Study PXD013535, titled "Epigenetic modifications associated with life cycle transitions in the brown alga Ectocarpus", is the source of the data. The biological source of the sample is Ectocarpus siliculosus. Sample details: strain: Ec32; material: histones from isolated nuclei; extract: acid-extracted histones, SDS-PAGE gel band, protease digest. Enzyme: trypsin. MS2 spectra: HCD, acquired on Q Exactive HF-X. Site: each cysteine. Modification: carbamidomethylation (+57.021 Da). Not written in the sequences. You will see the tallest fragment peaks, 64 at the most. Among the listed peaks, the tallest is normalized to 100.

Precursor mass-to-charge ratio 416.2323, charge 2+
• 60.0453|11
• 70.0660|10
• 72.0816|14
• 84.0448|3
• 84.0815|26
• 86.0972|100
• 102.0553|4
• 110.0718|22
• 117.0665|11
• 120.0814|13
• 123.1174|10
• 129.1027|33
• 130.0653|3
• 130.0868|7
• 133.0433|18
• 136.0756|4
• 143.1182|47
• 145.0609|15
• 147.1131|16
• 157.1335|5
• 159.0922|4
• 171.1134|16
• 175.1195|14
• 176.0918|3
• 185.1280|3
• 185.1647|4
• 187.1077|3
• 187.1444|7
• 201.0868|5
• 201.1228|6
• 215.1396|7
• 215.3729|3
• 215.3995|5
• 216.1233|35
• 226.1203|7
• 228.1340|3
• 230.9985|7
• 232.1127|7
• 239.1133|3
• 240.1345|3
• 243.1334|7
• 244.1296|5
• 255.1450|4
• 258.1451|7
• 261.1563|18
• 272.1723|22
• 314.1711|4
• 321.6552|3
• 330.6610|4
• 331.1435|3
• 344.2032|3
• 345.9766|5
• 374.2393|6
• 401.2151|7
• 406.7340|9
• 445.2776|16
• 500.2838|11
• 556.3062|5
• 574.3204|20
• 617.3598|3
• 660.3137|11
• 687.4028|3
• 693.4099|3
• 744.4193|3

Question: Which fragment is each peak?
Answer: y1 +K 147.1131; y2 +N 261.1563; y3 +L 374.2393; y4 +A 445.2776; y5 +E 574.3204; y6 +L 687.4028; y6^2+ 344.2032; y7 +G 744.4193; b2 +SG 145.0609; b3 +L 258.1451; y1-H2O 129.1027; y1-NH3 130.0868; y2-NH3 244.1296; y5-H2O 556.3062; b3-H2O 240.1345; a1 60.0453; a2 117.0665; int(LEA) 314.1711; E-H2O immonium 84.0448; K-NH3 immonium 84.0815; L/I immonium 86.0972; E immonium 102.0553

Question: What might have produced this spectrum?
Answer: SGLEALNK
Chance of being right: 99%
Other possibilities: nothing close

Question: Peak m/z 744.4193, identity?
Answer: Ion y7 is the peak at m/z 744.4193: the last 7 residues (GLEALNK), charge 1+.

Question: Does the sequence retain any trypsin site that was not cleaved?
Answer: Zero.

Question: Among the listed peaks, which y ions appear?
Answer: y1, y2, y3, y4, y5, y6 and y7.

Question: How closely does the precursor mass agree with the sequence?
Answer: Referenced to the computed m/z of 416.2322, the error is +0.3 ppm.